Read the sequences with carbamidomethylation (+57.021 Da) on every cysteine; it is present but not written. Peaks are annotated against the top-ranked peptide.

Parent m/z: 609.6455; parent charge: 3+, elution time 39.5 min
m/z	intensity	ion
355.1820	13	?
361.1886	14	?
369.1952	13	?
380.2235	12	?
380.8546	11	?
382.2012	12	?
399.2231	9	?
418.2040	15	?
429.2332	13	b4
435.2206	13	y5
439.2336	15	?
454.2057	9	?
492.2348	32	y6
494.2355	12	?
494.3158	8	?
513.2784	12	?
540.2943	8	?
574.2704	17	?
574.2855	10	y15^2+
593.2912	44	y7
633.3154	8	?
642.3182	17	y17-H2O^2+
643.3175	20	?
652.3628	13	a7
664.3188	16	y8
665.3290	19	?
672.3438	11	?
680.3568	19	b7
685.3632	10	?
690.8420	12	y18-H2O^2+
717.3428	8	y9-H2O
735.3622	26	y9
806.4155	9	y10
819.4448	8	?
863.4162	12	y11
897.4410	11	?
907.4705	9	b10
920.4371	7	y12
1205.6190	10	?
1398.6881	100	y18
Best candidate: SEIVPPGVGAGGAAATGGSGSK
Chance of being right: 90%
Other contenders: none found
Modified residues: none
Chemical formula: C76H127N23O29
Backbone bonds with an ion: 10 of 21
Protein match: Uncharacterized protein LOC113061932 (LOC113061932, A0A6P6LRV1)
Position in protein: 176-197
Neutral mass: 1825.915 Da
Order not fixed by the main ion series: S1-V4, P5-G7, V8-A10, G18-K22

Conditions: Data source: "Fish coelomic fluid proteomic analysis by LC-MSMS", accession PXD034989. Peptides were generated by digestion with trypsin. Instrument for these spectra: timsTOF Pro.